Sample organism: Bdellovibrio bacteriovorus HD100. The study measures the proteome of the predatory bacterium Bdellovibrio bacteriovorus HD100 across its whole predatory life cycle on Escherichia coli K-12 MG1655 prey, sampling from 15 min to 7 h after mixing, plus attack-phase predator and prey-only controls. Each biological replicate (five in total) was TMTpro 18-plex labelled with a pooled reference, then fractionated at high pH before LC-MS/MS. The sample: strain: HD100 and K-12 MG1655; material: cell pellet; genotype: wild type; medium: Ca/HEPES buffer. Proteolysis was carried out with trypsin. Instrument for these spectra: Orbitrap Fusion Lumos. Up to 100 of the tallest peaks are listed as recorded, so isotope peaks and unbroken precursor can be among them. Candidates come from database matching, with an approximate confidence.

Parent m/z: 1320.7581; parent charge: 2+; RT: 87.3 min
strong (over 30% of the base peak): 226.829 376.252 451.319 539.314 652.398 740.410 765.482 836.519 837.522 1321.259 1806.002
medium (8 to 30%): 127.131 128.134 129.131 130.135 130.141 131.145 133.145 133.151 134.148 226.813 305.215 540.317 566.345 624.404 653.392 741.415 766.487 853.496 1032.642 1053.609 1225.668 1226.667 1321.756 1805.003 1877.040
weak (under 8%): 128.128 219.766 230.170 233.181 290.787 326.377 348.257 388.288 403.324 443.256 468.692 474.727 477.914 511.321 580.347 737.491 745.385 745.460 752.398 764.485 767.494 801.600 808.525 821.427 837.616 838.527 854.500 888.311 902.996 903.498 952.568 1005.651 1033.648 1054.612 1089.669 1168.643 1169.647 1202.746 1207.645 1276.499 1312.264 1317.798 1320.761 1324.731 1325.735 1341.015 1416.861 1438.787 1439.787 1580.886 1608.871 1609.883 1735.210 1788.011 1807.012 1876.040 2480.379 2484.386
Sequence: [+304.2071]-AYILAPVGLNVGDTVISSDK[+304.2071]
Match probability: 50%
Next best: [+304.2071]-AYIIAPVGLNVGDTVLSSDK[+304.2071] (prob. 50%)
Mass alone cannot separate the I and L versions.
Observed mass: 2639.502 Da
Annotated peaks (best match):
| m/z | ion |
|---|---|
| 451.319 | y(1) |
| 566.345 | y(2) |
| 740.410 | y(4) |
| 853.496 | y(5) |
| 952.568 | y(6) |
| 1053.609 | y(7) |
| 1168.643 | y(8) |
| 1225.668 | y(9) |
| 1324.731 | y(10) |
| 1438.787 | y(11) |
| 1608.871 | y(13) |
| 1805.003 | y(15) |
| 902.996 | y(15)++ |
| 1876.040 | y(16) |
| 376.252 | b(1) |
| 539.314 | b(2) |
| 652.398 | b(3) |
| 765.482 | b(4) |
| 836.519 | b(5) |
| 1032.642 | b(7) |
| 1089.669 | b(8) |
| 1202.746 | b(9) |
| 1788.011 | b(15) |
| 1207.645 | y(9)-H2O |
| 348.257 | a(1) |
| 511.321 | a(2) |
| 624.404 | a(3) |
| 737.491 | a(4) |
| 808.525 | a(5) |
| 1312.264 | parent-NH3++ |
| 1320.761 | parent++ |
| 580.347 | int(PVGLNV) |
| 305.215 | cleaved tag |
| 127.131 | tag reporter |
| 128.128 | tag reporter |
| 128.134 | tag reporter |
| 129.131 | tag reporter |
| 130.135 | tag reporter |
| 130.141 | tag reporter |
| 131.145 | tag reporter |
| 133.145 | tag reporter |
| 133.151 | tag reporter |
| 134.148 | tag reporter |
| 540.317 | b(2) isotope |
| 741.415 | y(4) isotope |
| 766.487 | b(4) isotope |
| 767.494 | b(4) 2nd isotope |
| 837.522 | b(5) isotope |
| 838.527 | b(5) 2nd isotope |
| 854.500 | y(5) isotope |
| 903.498 | y(15)++ isotope |
| 1033.648 | b(7) isotope |
| 1054.612 | y(7) isotope |
| 1169.647 | y(8) isotope |
| 1226.667 | y(9) isotope |
| 1325.735 | y(10) isotope |
| 1439.787 | y(11) isotope |
| 1609.883 | y(13) isotope |
| 1806.002 | y(15) isotope |
| 1807.012 | y(15) 2nd isotope |
| 1877.040 | y(16) isotope |